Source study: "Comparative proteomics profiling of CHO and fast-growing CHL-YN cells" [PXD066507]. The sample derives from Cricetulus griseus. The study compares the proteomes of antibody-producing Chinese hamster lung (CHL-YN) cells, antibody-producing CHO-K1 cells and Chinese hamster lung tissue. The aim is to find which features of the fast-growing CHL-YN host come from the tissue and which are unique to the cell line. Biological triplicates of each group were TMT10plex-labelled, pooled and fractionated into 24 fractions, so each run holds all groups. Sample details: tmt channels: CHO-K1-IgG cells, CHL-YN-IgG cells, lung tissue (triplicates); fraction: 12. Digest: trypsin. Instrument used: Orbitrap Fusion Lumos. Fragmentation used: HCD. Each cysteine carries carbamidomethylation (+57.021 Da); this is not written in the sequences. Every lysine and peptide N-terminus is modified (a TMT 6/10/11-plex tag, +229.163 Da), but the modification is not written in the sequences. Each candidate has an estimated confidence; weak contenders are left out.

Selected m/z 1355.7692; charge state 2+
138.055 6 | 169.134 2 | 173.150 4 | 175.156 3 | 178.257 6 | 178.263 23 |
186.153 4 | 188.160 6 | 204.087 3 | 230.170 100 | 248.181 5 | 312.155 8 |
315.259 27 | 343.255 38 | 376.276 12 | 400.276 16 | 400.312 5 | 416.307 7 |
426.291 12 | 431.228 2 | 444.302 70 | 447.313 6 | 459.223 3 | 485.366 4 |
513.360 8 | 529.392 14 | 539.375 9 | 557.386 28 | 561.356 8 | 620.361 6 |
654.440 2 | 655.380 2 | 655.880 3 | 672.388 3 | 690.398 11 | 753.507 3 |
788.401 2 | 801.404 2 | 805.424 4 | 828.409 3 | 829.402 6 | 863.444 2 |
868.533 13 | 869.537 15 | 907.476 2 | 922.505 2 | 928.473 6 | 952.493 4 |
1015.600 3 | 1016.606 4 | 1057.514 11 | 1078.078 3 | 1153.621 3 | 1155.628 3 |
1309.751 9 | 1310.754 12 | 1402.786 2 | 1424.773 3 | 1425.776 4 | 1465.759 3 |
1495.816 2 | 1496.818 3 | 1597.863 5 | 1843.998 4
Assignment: ITLPVDFVTADKFDENAK (0.99)
Calculated mass: 2709.5198 Da
Matched intensity: 70%
Stretches of unproven order: V8-T9
Interpreted peaks: 230.170: intact tag, 312.155: int. PVD, 315.259: a1, 343.255: b1, 376.276: y1, 416.307: a2, 426.291: b2-H2O, 444.302: b2, 447.313: y2, 459.223: int. PVDF, 529.392: a3, 539.375: b3-H2O, 557.386: b3, 561.356: y3, 620.361: int. DKF, 654.440: b4, 672.388: y4-H2O, 690.398: y4, 753.507: b5, 788.401: y5-NH3, 805.424: y5, 868.533: b6, 952.493: y6, 1015.600: b7, 1309.751: y7, 1310.754: y7 13C, 1424.773: y8, 1425.776: y8 13C, 1495.816: y9, 1496.818: y9 13C